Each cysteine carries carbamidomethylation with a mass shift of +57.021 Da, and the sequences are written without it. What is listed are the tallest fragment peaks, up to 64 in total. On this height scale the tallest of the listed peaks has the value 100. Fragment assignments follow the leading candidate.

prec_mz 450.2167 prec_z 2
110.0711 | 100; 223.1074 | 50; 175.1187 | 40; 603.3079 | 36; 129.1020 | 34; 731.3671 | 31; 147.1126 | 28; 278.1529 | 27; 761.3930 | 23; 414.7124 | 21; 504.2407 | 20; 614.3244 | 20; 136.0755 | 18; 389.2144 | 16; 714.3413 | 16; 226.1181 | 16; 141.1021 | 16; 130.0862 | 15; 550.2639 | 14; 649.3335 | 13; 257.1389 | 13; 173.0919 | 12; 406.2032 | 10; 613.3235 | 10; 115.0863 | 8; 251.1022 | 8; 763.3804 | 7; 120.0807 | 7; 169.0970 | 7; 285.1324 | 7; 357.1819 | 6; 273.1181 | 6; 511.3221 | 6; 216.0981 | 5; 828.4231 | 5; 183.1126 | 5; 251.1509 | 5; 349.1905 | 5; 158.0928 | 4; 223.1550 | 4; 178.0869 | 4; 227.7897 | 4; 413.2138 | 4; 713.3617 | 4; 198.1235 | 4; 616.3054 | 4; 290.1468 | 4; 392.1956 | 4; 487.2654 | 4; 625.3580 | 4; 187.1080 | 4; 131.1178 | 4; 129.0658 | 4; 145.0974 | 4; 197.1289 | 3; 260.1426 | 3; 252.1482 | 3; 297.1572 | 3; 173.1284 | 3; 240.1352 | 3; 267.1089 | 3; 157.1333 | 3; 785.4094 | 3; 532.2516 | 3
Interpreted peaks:
- 223.1074: a2
- 129.1020: y1-H2O
- 147.1126: y1
- 278.1529: y2
- 136.0755: immonium Y
- 130.0862: y1-NH3
- 550.2639: y5
- 649.3335: y6
- 251.1022: b2
- 273.1181: GTN internal
- 392.1956: y3
- 260.1426: y2-H2O
- 532.2516: y5-H2O
Best match: SYVGTNMK
How sure: 99%
Modifications: none
Chemical formula: C38H62N10O13S
Calculated monoisotopic mass: 898.4219 Da
Precursor mass error: -3.3 ppm
Intensity explained: 29%
From protein: Golgi-specific brefeldin A-resistance guanine nucleotide exchange factor 1 (Gbf1, Q6DFZ1)
Position in protein: 205-212
Order taken from the database: S1-Y2, G4-T5

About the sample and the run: Organism: Mus musculus. Proteins were cut into peptides with trypsin. Spectra were acquired by HCD fragmentation; the instrument was Orbitrap Exploris 480.